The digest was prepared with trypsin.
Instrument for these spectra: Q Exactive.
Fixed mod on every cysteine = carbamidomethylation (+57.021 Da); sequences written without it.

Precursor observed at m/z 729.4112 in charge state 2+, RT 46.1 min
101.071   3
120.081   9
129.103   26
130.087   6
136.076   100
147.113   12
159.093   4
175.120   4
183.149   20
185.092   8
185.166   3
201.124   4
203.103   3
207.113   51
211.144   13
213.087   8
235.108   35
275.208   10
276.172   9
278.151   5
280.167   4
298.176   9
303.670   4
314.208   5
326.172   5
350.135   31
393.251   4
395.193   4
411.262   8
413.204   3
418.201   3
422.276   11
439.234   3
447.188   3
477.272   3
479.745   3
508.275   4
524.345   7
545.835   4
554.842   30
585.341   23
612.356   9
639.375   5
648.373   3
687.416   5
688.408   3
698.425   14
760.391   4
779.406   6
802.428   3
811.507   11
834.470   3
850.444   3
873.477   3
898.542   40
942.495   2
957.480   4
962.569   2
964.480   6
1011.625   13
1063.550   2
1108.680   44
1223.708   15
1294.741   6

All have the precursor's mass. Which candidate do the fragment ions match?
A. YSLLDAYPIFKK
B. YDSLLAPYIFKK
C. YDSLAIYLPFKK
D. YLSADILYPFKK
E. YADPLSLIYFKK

Best fit: E
Matching b and y ions: 5 for A, 6 for B, 4 for C, 4 for D and 18 for E.

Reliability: very high
Peaks accounted for:
imm Y 136.076
a2+ 207.113
y9+ 1108.680
y7+ 898.542
b2+ 235.108
b3+ 350.135
y9++ 554.842
y1-H2O+ 129.103
y4+ 585.341
internal PL-CO 183.149
y10+ 1223.708
y5+ 698.425
internal PL 211.144
y8+ 1011.625
y1+ 147.113
y3+ 422.276
y6+ 811.507
y2+ 275.208
internal PLS 298.176
y10++ 612.356
imm F 120.081
internal FK 276.172
internal DP 213.087
internal PLSL 411.262
internal DP-CO 185.092
internal PLSLI 524.345
y1-NH3+ 130.087
y11+ 1294.741
internal LSL 314.208
internal DPL 326.172
internal LS 201.124
internal PLS-H2O 280.167
y9-H2O++ 545.835
b7+ 760.391
internal SLIY 477.272
b8+ 873.477
internal YFK 439.234
internal DPLS 413.204
b4+ 447.188
Likely co-fragmented peptide: LLNENGQEGAVVNASDVVFGR (3+), giving y1+ 175.120, y7+ 779.406, y8+ 850.444, y9+ 964.480, y10+ 1063.550